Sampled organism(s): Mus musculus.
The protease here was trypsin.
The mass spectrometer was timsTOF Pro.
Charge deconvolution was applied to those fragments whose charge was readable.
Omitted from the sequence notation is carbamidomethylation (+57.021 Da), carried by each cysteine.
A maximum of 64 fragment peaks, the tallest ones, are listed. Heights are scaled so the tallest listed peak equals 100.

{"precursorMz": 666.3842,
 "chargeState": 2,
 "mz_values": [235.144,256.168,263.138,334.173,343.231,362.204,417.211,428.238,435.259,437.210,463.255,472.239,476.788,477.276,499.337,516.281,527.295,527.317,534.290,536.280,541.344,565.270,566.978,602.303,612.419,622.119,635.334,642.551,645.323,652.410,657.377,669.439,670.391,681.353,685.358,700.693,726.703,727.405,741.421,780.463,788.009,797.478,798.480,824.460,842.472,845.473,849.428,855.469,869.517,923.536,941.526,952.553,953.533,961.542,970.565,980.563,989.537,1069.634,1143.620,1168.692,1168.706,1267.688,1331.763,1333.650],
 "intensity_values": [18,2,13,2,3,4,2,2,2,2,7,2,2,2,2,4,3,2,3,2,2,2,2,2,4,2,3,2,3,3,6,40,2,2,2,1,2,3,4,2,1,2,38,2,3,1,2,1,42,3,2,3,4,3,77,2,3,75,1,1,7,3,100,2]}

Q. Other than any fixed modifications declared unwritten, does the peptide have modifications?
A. None to report.

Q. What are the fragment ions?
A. {"y3 +PVK": 343.231, "y4 +R": 499.337, "y5 +L": 612.419, "y6 +G": 669.439, "y7 +E": 798.480, "y8 +A": 869.517, "y8++": 435.259, "y9 +T": 970.565, "y10 +V": 1069.634, "y11 +V": 1168.706, "b2 +YV": 263.138, "b3 +V": 362.204, "b4 +T": 463.255, "b5 +A": 534.290, "b9": 989.537, "y6-NH3": 652.410, "y7-H2O": 780.463, "y9-H2O": 952.553, "y9-NH3": 953.533, "y9-NH3++": 477.276, "b5-H2O": 516.281, "b6-H2O": 645.323, "a2": 235.144, "a9": 961.542, "precursor-H2O++": 657.377, "precursor": 1331.763}

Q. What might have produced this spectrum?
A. YVVTAEGLRPVK (0.99)

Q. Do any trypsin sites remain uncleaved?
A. None were missed.

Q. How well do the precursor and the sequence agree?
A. With a calculated m/z of 666.3877, the error comes to -5.3 ppm.